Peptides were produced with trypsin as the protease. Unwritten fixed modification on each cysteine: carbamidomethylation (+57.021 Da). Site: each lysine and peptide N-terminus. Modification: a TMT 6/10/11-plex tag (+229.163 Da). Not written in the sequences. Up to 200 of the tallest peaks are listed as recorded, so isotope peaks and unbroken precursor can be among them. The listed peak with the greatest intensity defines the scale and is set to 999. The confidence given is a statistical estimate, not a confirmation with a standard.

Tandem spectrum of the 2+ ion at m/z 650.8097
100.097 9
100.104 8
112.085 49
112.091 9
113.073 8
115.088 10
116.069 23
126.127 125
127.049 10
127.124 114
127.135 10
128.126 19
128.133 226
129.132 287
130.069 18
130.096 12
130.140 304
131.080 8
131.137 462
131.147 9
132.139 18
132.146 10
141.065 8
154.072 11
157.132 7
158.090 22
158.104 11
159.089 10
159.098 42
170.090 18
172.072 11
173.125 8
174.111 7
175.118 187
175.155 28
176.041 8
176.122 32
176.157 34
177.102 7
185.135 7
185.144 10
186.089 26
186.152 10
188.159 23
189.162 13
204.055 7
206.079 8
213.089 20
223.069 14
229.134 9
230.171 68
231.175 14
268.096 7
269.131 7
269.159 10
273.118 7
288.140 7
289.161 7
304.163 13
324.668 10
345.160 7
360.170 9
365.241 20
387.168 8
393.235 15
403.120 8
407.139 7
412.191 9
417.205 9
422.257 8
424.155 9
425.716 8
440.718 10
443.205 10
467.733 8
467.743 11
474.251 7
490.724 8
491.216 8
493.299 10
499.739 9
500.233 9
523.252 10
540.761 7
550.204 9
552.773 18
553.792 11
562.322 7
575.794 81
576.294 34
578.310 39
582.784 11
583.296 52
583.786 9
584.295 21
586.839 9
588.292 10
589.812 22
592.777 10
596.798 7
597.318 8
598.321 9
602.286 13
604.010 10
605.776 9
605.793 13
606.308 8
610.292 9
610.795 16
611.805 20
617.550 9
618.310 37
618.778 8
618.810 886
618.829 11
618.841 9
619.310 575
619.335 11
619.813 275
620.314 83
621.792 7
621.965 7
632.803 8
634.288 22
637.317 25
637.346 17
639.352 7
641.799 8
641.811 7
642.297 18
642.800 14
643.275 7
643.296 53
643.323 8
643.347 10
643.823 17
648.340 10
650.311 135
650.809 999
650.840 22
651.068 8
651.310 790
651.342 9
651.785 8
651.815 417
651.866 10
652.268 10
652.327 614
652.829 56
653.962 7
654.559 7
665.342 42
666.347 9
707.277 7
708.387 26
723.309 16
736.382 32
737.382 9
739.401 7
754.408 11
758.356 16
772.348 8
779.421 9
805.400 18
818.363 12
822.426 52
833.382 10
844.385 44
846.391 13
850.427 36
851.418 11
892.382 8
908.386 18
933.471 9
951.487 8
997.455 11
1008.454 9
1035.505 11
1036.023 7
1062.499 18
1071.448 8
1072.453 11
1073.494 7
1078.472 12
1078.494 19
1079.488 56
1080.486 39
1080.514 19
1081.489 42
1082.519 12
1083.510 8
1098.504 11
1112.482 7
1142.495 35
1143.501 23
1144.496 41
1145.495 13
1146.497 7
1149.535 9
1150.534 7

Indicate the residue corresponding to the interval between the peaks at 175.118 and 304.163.
Observed 129.045, residue mass 129.043, matched to glutamate (E).

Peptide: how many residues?
The peptide is 9 residues long.

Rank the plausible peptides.
YGQSANM[+15.9949]ER
Match confidence: 0.99
Runners-up: -

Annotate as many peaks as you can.
- reporter ion, 126.13
- reporter ion, 127.12
- reporter ion, 127.14
- reporter ion, 128.13
- reporter ion, 128.13
- reporter ion, 129.13
- reporter ion, 130.14
- reporter ion, 131.14
- reporter ion, 131.15
- y1-NH3, 158.09
- y1, 175.12
- y1 13C, 176.12
- whole tag, 230.17
- whole tag 13C, 231.18
- y2, 304.16
- a1, 365.24
- b1, 393.24
- a2, 422.26
- b3, 578.31
- precursor-CH4SO^2+, 618.81
- precursor-CH4SO^2+ 13C, 619.31
- precursor-CH4SO^2+ 13C2, 619.81
- precursor-CH4SO^2+ 13C3, 620.31
- a4, 637.35
- precursor-H2O^2+, 641.80
- precursor-NH3^2+, 642.30
- precursor-NH3^2+ 13C, 642.80
- precursor^2+, 650.81
- precursor^2+ 13C, 651.31
- precursor^2+ 13C2, 651.82
- b4, 665.34
- b4 13C, 666.35
- a5, 708.39
- y6, 723.31
- b5, 736.38
- b5 13C, 737.38
- a6, 822.43
- b6-NH3, 833.38
- y8-CH4SO, 844.39
- b6, 850.43
- y8, 908.39
- b7, 997.46
- b8-CH4SO, 1062.50